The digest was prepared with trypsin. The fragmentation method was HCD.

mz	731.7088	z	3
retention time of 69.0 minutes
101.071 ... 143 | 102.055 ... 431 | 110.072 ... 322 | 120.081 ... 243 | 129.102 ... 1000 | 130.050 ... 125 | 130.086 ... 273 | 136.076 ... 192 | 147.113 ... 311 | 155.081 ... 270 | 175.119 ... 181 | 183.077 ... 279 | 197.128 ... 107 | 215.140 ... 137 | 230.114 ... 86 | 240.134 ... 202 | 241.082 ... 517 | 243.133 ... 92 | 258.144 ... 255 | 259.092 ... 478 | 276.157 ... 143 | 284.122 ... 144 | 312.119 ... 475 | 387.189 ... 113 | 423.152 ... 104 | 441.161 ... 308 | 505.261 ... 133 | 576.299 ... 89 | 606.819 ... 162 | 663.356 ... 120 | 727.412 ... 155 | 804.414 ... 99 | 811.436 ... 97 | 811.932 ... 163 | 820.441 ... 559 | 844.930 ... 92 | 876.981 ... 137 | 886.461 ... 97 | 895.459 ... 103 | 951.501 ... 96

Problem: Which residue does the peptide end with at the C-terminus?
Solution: K (lysine).

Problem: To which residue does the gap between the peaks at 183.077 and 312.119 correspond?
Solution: The residue matching the gap of 129.042 is glutamate (E), residue mass 129.043.

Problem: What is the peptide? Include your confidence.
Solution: [-17.0265]-QAEEIGEKLHRTELATQEK
Match confidence: 0.99

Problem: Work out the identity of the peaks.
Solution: 147.113 [y1], 276.157 [y2], 505.261 [y4], 576.299 [y5], 606.819 [y10++], 663.356 [y11++], 727.412 [y12++], 820.441 [y14++], 876.981 [y15++], 183.077 [b2], 312.119 [b3], 441.161 [b4], 844.930 [b15++], 895.459 [b16++], 129.102 [y1-H2O], 130.086 [y1-NH3], 258.144 [y2-H2O], 387.189 [y3-NH3], 811.436 [y14-H2O++], 811.932 [y14-NH3++], 423.152 [b4-H2O], 886.461 [b16-H2O++], 155.081 [a2], 284.122 [a3], 215.140 [internal EI-CO], 230.114 [internal TQ], 241.082 [internal EE-H2O], 243.133 [internal EI], 259.092 [internal EE], 101.071 [immonium Q], 102.055 [immonium E], 110.072 [immonium H]

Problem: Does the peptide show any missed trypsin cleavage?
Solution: The enzyme failed to cut after K8 and R11, giving a count of 2.

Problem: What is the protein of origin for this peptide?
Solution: Plectin (PLEC, Q15149), residues 2546 to 2564.